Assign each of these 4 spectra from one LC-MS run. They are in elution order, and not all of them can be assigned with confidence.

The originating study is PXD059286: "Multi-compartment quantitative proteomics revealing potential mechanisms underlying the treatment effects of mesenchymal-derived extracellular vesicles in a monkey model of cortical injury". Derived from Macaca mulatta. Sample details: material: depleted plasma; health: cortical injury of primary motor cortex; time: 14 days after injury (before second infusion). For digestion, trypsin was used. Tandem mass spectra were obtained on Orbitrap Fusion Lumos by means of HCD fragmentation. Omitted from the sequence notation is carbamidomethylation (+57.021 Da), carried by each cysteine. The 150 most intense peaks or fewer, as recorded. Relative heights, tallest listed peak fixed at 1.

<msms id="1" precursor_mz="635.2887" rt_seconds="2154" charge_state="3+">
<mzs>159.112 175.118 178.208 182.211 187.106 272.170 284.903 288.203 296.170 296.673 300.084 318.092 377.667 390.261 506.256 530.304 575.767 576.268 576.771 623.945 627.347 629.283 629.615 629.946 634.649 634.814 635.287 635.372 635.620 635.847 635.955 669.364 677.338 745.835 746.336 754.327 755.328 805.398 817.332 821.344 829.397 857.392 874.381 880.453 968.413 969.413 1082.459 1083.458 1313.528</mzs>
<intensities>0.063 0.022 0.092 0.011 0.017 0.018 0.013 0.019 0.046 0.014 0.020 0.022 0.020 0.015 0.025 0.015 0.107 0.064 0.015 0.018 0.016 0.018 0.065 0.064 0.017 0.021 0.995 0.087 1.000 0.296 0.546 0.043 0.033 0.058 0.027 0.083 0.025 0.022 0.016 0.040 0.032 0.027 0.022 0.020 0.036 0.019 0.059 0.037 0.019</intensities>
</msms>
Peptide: CPRPQDFEN[Ammonia-loss]GEYRPR
P(correct): 0.40
Assignments:
175.118,y1
272.170,y2
296.170,y4++
575.767,y9++
745.835,y12++
754.327,b6
377.667,b6++
1313.528,b11
857.392,y7-NH3
629.283,prec-H2O+++
629.615,prec-NH3+++
635.287,prec+++
296.673,y4++ M+1
576.268,y9++ M+1
576.771,y9++ M+2
629.946,prec-NH3+++ M+1
635.620,prec+++ M+1
635.955,prec+++ M+2
746.336,y12++ M+1
755.328,b6 M+1

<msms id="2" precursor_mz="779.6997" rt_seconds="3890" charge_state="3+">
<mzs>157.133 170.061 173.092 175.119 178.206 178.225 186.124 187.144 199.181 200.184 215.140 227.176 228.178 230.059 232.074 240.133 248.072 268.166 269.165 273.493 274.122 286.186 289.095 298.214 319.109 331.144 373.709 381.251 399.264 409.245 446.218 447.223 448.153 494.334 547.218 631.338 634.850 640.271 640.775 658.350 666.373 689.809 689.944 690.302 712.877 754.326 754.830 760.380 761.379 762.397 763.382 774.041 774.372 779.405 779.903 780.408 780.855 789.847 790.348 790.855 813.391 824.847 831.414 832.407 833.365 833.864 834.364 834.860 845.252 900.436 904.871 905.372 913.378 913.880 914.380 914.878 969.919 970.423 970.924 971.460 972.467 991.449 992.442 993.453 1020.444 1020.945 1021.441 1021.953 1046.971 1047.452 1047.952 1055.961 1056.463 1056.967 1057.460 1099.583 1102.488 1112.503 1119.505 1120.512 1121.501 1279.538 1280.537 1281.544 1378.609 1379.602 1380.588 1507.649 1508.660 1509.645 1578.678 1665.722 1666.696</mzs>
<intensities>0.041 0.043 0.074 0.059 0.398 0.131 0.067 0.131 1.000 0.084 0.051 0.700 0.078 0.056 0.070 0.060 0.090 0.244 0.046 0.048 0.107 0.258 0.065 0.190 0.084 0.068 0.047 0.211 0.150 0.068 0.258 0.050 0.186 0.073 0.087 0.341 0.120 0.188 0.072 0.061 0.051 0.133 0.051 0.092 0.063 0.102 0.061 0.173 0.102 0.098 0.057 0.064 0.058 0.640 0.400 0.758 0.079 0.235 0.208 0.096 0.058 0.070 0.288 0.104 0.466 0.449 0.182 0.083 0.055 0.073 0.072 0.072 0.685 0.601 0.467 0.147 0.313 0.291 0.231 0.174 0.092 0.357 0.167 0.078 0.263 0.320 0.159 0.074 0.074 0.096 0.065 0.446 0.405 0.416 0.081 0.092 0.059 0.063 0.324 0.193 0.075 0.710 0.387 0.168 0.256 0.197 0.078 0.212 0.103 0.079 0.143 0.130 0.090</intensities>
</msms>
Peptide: LLATLCSAEVCQCAEGKCPR[Methyl]
P(correct): 0.75
Assignments:
286.186,y2
446.218,y3
631.338,y5
760.380,y6
831.414,y7
991.449,y8
1119.505,y9
1279.538,y10
640.271,y10++
1378.609,y11
689.809,y11++
1507.649,y12
754.326,y12++
1578.678,y13
789.847,y13++
1665.722,y14
833.365,y14++
913.378,y15++
969.919,y16++
1020.444,y17++
1055.961,y18++
1112.503,y19++
227.176,b2
298.214,b3
399.264,b4
269.165,y2-NH3
1102.488,y9-NH3
824.847,y14-NH3++
904.871,y15-NH3++
1046.971,y18-H2O++
1047.452,y18-NH3++
381.251,b4-H2O
494.334,b5-H2O
199.181,a2
173.092,internal-AT
186.124,internal-GK
187.144,internal-TL-CO
215.140,internal-TL
230.059,internal-CS-H2O
232.074,internal-CA
248.072,internal-CS
274.122,internal-LC
289.095,internal-CQ
319.109,internal-CSA
448.153,internal-CSAE
200.184,a2 M+1
228.178,b2 M+1
447.223,y3 M+1
640.775,y10++ M+1
754.830,y12++ M+1
761.379,y6 M+1
790.348,y13++ M+1
790.855,y13++ M+2
833.864,y14++ M+1
834.364,y14++ M+2
834.860,y14++ M+3
905.372,y15-NH3++ M+1
913.880,y15++ M+1
914.380,y15++ M+2
914.878,y15++ M+3
970.423,y16++ M+1
970.924,y16++ M+2
1020.945,y17++ M+1
1021.441,y17++ M+2
1047.952,y18-NH3++ M+1
1056.463,y18++ M+1
1056.967,y18++ M+2
1057.460,y18++ M+3
1120.512,y9 M+1
1280.537,y10 M+1
1281.544,y10 M+2
1379.602,y11 M+1
1508.660,y12 M+1

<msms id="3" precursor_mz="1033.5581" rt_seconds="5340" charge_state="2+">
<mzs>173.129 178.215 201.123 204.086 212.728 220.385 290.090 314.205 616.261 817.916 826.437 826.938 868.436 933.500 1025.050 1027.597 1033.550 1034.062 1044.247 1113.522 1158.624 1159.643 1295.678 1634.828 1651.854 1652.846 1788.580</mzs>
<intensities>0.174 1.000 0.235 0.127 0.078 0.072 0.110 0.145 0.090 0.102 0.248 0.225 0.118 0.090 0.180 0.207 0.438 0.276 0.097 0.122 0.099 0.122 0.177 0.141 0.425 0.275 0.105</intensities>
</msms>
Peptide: TVLTPATSHMGSVTIRIPAN
P(correct): 0.90
Assignments:
1027.597,y10
1158.624,y11
1295.678,y12
1651.854,y16
826.437,y16++
933.500,y18++
201.123,b2
314.205,b3
1634.828,y16-NH3
817.916,y16-NH3++
868.436,y17-NH3++
173.129,a2
1025.050,prec-NH3++
1033.550,prec++
826.938,y16++ M+1
1652.846,y16 M+1

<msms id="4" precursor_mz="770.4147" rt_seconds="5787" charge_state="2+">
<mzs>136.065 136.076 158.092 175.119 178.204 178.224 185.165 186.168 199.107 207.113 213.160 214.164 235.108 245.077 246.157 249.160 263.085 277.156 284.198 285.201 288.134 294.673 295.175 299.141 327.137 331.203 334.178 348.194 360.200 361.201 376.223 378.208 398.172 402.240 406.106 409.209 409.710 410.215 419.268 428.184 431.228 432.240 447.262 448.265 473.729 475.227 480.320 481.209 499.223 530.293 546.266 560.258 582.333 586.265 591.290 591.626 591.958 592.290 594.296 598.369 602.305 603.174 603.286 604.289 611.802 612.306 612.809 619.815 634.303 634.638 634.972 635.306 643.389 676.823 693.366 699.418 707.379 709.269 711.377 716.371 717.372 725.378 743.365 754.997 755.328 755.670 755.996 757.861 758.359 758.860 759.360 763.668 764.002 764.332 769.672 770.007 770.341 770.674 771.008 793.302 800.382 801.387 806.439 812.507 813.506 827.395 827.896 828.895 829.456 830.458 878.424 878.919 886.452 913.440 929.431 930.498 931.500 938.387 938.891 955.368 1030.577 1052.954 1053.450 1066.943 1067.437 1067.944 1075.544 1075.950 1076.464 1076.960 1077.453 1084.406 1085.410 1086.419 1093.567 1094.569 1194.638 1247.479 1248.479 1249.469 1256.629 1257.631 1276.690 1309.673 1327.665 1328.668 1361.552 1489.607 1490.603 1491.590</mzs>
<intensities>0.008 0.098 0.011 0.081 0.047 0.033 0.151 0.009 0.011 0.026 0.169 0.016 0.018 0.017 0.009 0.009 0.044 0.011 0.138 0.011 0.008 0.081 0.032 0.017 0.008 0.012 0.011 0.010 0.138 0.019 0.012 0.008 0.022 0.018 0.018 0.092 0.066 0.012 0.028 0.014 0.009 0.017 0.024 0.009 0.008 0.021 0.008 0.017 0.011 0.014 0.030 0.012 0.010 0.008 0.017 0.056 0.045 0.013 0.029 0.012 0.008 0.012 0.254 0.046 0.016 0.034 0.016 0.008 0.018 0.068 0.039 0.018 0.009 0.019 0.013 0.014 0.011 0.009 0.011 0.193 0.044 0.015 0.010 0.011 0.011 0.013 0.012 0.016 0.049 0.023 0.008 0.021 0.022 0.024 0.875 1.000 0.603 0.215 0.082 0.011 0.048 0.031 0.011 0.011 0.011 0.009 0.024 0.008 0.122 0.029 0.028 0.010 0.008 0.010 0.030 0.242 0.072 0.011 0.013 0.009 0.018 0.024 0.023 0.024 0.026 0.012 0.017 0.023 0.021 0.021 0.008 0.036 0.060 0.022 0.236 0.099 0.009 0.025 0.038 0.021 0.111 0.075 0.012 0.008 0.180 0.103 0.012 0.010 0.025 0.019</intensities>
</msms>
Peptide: LVAYYTLIGAN[Deamidated]GQR
P(correct): 0.99
Assignments:
175.119,y1
360.200,y3
475.227,y4
546.266,y5
603.286,y6
716.371,y7
829.456,y8
930.498,y9
1093.567,y10
1256.629,y11
1327.665,y12
213.160,b2
284.198,b3
447.262,b4
711.377,b6
158.092,y1-NH3
586.265,y6-NH3
619.815,y11-H2O++
693.366,b6-H2O
806.439,b7-H2O
185.165,a2
419.268,a4
207.113,internal-AY-CO
235.108,internal-AY
299.141,internal-YY-CO
327.137,internal-YY
334.178,internal-VAY
398.172,internal-AYY
428.184,internal-YYT
499.223,internal-AYYT
136.076,immonium Y
186.168,a2 M+1
214.164,b2 M+1
285.201,b3 M+1
361.201,y3 M+1
448.265,b4 M+1
604.289,y6 M+1
717.372,y7 M+1
830.458,y8 M+1
931.500,y9 M+1
1094.569,y10 M+1
1257.631,y11 M+1
1328.668,y12 M+1